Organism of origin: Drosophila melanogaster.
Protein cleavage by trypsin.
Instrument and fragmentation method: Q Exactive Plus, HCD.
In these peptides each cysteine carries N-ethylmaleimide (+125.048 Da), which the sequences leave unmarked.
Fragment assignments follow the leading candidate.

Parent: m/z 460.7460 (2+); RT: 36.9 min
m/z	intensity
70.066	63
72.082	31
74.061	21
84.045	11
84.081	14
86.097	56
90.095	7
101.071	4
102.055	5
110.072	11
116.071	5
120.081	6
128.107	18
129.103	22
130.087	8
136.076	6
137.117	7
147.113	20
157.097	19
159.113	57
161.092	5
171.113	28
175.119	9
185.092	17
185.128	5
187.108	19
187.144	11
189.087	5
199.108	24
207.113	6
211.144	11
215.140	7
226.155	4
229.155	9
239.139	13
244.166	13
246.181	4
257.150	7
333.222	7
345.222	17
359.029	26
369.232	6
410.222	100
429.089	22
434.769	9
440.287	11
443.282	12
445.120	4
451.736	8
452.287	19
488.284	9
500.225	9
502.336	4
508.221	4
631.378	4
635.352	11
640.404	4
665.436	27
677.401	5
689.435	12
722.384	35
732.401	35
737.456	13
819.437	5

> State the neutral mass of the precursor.
It is 919.477 Da, since (m/z − 1.00728) × 2 gives that value.

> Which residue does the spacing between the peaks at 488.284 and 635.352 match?
Between the peaks lies a gap of 147.068, matching phenylalanine (F), for which the residue mass is 147.068.

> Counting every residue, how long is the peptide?
The peptide has 8 residues.

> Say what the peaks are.
147.113 [y1] | 246.181 [y2] | 488.284 [y4] | 635.352 [y5] | 722.384 [y6] | 819.437 [y7] | 410.222 [y7(2+)] | 199.108 [b2] | 129.103 [y1-H2O] | 130.087 [y1-NH3] | 229.155 [y2-NH3] | 74.061 [a1] | 171.113 [a2] | 451.736 [prec-H2O(2+)] | 70.066 [Imm-P] | 72.082 [Imm-V] | 84.045 [Imm-Q-NH3] | 84.081 [Imm-K-NH3] | 101.071 [Imm-Q] | 120.081 [Imm-F]

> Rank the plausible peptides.
- TPSFNQVK [99%]

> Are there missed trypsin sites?
Missed sites: 0.

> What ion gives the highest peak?
Assignment for m/z 410.222: y7(2+), i.e. the last 7 residues (PSFNQVK), charge 2+.

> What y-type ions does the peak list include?
y1, y2, y4, y5, y6 and y7.